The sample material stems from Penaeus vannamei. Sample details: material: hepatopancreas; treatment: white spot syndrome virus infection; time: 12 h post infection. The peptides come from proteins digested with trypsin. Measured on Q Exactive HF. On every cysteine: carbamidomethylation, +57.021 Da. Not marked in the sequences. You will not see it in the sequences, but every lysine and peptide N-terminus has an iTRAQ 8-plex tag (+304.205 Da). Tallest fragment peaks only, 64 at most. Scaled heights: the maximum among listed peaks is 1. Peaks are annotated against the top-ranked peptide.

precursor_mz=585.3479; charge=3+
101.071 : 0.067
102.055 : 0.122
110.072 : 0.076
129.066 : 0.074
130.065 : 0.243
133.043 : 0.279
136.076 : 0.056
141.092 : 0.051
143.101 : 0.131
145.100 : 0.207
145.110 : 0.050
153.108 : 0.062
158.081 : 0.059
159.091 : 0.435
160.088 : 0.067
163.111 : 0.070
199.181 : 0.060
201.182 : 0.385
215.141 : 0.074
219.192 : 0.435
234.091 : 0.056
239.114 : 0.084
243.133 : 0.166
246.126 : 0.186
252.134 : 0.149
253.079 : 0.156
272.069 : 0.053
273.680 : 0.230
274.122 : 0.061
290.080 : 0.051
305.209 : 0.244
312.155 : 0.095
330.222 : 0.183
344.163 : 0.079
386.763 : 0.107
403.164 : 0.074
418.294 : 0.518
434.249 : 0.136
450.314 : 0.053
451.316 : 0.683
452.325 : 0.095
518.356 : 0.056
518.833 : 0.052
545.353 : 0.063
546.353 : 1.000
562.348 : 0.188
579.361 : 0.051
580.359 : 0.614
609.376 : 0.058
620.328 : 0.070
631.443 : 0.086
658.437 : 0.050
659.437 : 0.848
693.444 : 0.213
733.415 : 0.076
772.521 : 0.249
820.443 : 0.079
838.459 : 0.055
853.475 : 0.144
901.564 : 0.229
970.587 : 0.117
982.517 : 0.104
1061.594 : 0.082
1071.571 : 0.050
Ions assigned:
y(1)	451.316
y(2)	580.359
y(3)	693.444
y(4)	853.475
y(5)	982.517
b(1)	418.294
b(2)	546.353
b(3)	659.437
b(4)	772.521
b(5)	901.564
b(6)	1061.594
y(2)-H2O	562.348
a(2)	518.356
a(3)	631.443
LE internal	243.133
CL-CO internal	246.126
EC-H2O internal	272.069
CL internal	274.122
EC internal	290.080
LEC internal	403.164
imm. Q	101.071
imm. E	102.055
imm. C(cam)	133.043
tag ion	305.209
Best match: IQILECLEK 99%
Mods: only the fixed ones
Molecular formula: C64[13C]14H136N18[15N]2O22S
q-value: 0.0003
Observed mass: 1753.022 Da
Residues the ladder does not order: none